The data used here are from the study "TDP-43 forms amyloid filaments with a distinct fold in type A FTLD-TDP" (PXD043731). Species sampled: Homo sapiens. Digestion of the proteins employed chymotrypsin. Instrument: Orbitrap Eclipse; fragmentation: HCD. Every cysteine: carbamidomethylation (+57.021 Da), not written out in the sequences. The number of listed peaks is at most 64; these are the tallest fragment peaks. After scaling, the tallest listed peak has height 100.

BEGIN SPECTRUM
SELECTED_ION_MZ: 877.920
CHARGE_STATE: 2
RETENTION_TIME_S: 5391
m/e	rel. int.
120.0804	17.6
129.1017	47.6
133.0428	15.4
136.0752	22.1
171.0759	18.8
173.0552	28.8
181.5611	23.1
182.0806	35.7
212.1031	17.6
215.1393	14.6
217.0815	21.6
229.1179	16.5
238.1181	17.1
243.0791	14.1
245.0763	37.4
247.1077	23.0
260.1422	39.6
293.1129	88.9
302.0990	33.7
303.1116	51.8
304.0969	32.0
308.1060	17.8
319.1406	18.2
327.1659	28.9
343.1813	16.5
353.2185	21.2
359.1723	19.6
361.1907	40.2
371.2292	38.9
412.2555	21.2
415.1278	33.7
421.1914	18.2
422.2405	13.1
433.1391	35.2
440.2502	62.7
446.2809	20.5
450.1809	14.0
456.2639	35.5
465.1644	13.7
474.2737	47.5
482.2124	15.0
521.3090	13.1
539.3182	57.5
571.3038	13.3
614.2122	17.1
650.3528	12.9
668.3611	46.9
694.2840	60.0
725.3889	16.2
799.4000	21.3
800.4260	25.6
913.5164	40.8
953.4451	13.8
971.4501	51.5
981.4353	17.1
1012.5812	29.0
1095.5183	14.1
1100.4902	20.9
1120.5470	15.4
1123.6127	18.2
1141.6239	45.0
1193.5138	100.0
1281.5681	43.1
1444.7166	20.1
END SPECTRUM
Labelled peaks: 182.0806 (y1 +Y); 614.2122 (y5); 1281.5681 (y12); 260.1422 (b2 +MK); 361.1907 (b3 +T); 474.2737 (b4 +I); 800.4260 (b8); 913.5164 (b9 +L); 1012.5812 (b10 +V); 1141.6239 (b11 +E); 1444.7166 (b14 +MGD); 293.1129 (y2-H2O); 465.1644 (y4-H2O); 343.1813 (b3-H2O); 456.2639 (b4-H2O); 1123.6127 (b11-H2O); 446.2809 (a4); 302.0990 (int(GDE)); 304.0969 (int(MGD)); 327.1659 (int(PGTA)); 433.1391 (int(EMGD)); 440.2502 (int(PGTAL)); 539.3182 (int(PGTALV)); 136.0752 (immonium Y)
Interpretation: MKTIPGTALVEMGDEY, probability 0.99
Modifications: none
Bonds covered: 9 of 15
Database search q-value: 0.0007
Protein: Heterogeneous nuclear ribonucleoprotein L-like (HNRNPLL, Q8WVV9)
Protein positions: 368-383
Taxon: Homo sapiens
Precursor neutral mass: 1753.825 Da
Residues whose order the peaks leave open: M1-K2, P5-A8, M12-D14
Further peaks fit a co-eluting peptide: AACFLPDSSLPDYHY/2 at m/z 878.39, with 303.1116 (b3); 319.1406 (y2); 450.1809 (b4); 694.2840 (y5); 981.4353 (y8); 1193.5138 (y10)